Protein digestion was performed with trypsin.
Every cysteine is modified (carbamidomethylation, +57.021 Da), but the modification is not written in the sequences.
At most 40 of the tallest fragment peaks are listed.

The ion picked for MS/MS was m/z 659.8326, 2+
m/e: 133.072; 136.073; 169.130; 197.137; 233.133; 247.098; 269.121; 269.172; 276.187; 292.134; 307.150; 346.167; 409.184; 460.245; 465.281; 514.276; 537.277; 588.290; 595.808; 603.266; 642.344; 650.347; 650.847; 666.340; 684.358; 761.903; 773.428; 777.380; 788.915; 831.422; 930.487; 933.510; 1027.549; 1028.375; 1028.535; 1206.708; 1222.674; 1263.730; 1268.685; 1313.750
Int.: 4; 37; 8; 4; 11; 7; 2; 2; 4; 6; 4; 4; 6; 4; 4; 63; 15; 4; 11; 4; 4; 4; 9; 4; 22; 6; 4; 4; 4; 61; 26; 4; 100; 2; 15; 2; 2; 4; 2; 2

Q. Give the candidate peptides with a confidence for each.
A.
- GAYPVFFNFTR (firm, 99%)

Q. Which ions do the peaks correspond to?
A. 136.073 -> immonium Y, 292.134 -> b3, 409.184 -> int(FFN), 514.276 -> y8++, 537.277 -> y4, 595.808 -> y9++, 650.847 -> precursor-H2O++, 666.340 -> y5-H2O, 684.358 -> y5, 831.422 -> y6, 930.487 -> y7, 1027.549 -> y8

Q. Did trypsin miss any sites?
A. Count: 0.

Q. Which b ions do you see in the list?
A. b3.

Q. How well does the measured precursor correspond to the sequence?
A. The calculated m/z is 659.8326, so the error is 0.0 ppm.

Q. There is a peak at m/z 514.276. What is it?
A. The peak at m/z 514.276 is assigned to y8++, which represents the last 8 residues (PVFFNFTR), charge 2+.